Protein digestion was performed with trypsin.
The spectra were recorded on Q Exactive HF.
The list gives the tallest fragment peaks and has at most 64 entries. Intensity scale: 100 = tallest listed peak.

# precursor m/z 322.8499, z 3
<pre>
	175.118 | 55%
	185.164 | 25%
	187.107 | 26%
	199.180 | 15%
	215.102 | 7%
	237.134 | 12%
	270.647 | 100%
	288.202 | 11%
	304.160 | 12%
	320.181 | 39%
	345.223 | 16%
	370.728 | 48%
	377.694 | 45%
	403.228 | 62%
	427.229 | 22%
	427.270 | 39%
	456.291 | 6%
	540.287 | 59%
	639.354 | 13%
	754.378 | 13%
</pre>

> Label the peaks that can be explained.
175.118: y1; 304.160: y2; 403.228: y3; 540.287: y4; 270.647: y4(2+); 639.354: y5; 320.181: y5(2+); 754.378: y6; 377.694: y6(2+); 427.229: y7(2+); 185.164: a2; 187.107: int VN[+0.9840]-28; 215.102: int VN[+0.9840]; 237.134: int VH

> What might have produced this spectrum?
LVN[+0.9840]VHVQ[+0.9840]R (99%)

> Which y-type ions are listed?
y1, y2, y3, y4, y5, y6 and y7.

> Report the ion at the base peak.
Peak at m/z 270.647, assigned y4(2+): the last 4 residues (HVQR), charge 2+.